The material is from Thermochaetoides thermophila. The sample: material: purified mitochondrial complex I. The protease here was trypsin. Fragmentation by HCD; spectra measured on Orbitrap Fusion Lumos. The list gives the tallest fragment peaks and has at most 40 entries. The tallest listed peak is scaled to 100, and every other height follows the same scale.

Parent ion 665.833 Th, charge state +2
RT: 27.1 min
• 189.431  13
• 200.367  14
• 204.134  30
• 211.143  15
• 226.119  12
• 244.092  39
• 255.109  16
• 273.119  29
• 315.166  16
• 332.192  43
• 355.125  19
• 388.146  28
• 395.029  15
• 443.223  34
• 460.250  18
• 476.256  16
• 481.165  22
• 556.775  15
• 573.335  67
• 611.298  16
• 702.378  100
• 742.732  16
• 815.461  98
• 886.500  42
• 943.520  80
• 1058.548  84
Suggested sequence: SGQDGAIELQQGK
Probability correct: 99%
Formula: C54H91N17O22 | Bond coverage: 9 of 12 | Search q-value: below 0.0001 | Protein match: DUF803 domain membrane protein (CTHT_0026350, G0S6I6) | Taxon: Chaetomium thermophilum | Neutral mass: 1329.651 Da | Order not shown by the fragments: S1-Q3, G12-K13
Fragment matches: [(702.378, "y6"), (815.461, "y7"), (1058.548, "y10"), (943.520, "y9"), (573.335, "y5"), (332.192, "y3"), (886.500, "y8"), (244.092, "internal QD"), (443.223, "y4-NH3"), (204.134, "y2"), (273.119, "b3"), (388.146, "b4"), (460.250, "y4"), (255.109, "b3-H2O"), (315.166, "y3-NH3")]